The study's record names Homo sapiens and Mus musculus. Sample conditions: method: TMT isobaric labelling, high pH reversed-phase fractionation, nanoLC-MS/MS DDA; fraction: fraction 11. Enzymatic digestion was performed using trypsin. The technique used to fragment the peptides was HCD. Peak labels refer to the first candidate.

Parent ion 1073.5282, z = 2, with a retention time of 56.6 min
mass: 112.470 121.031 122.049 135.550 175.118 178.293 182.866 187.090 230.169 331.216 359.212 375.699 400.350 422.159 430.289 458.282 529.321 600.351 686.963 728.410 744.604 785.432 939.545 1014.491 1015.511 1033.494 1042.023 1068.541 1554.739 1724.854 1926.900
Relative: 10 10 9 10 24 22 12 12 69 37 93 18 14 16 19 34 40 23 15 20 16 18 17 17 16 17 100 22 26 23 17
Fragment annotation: y1 175.118, whole tag 230.169, a1 331.216, b1 359.212, a2 430.289, b2 458.282, b3 529.321, b4 600.351, b5 728.410, b6 785.432, b8 1014.491, y9-CH4SO 1068.541
Potential peptides: {"[TMT6plex]-EVAAQGNDYSM[Oxidation]AFLTQR": "99%"}
Modified residues: a TMT 6/10/11-plex tag on the N-terminus and oxidation on M11; Precursor mass error: +2.6 ppm; Backbone bonds with an ion: 8 of 16; Stretches of unproven order: N7-D8, Y9-Q16